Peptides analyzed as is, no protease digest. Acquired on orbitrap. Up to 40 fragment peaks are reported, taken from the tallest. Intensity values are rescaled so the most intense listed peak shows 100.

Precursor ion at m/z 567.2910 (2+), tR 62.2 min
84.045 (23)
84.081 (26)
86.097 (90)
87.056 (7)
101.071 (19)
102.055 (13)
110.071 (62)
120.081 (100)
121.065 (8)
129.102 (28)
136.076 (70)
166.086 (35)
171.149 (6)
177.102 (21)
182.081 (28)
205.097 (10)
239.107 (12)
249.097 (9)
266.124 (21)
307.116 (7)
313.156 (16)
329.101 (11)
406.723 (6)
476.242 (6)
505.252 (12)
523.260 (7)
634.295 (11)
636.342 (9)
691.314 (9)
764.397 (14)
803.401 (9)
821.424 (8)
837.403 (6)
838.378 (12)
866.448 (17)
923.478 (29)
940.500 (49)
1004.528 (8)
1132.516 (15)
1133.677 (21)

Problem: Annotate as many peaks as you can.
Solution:
- 84.045: immonium E-H2O
- 84.081: immonium K-NH3
- 86.097: immonium L/I
- 101.071: immonium Q
- 102.055: immonium E
- 110.071: immonium H
- 120.081: immonium F
- 166.086: y1
- 177.102: int GF-CO
- 205.097: int GF
- 249.097: b2-NH3
- 266.124: b2
- 313.156: y2
- 476.242: b8-NH3²⁺
- 505.252: b4-H2O
- 523.260: b4
- 636.342: b5
- 764.397: b6
- 803.401: b7-H2O
- 821.424: b7

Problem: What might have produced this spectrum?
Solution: HQKEIQGFF
Match confidence: 0.99
Not ruled out: none in contention

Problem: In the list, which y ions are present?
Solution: y1 and y2.

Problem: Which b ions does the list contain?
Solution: b2, b4, b5, b6 and b7.

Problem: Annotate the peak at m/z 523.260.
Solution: The signal at m/z 523.260 corresponds to b4, namely the first 4 residues (HQKE), charge 1+.

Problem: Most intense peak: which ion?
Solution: Identity of m/z 120.081: immonium F - the immonium ion of phenylalanine.